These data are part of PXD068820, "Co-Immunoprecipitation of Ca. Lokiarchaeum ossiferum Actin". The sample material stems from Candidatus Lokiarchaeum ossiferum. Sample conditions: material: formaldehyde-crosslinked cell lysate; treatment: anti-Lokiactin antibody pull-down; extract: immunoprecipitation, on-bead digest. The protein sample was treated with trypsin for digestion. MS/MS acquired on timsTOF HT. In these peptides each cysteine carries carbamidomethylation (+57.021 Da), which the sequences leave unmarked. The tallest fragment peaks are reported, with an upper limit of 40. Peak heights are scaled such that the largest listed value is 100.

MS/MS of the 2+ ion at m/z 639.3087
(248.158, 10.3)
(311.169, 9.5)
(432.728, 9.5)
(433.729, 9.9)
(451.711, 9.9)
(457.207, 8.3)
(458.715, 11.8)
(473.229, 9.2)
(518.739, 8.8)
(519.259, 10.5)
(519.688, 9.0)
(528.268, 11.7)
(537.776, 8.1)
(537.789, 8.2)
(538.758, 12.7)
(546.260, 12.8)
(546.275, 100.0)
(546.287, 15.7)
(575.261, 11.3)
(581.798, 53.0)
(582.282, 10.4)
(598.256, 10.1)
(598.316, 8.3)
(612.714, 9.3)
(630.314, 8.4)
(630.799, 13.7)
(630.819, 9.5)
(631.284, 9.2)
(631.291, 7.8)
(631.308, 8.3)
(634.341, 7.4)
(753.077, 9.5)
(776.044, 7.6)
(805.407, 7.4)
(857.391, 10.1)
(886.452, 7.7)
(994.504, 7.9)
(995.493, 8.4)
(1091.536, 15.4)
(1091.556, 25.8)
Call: DAPEEFRGQTK
Certainty: almost certain, 99%
Formula: C54H84N16O20
Error: -1.5 ppm
Explained intensity: 44%
Backbone bonds with an ion: 5 of 10
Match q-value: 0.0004
Source protein: Small ribosomal subunit protein eS6 (rps6e, A0ABY6HRG8)
Taxon: Candidatus Lokiarchaeum
Precursor neutral mass: 1276.603 Da
Order not shown by the fragments: E4-G8, T10-K11
Annotation: {"248.158": "y2", "451.711": "b8^2+", "546.275": "y9^2+", "581.798": "y10^2+", "630.314": "prec-18^2+", "630.799": "prec-17^2+", "630.819": "prec-18^2+ M+1", "994.504": "y8", "1091.556": "y9"}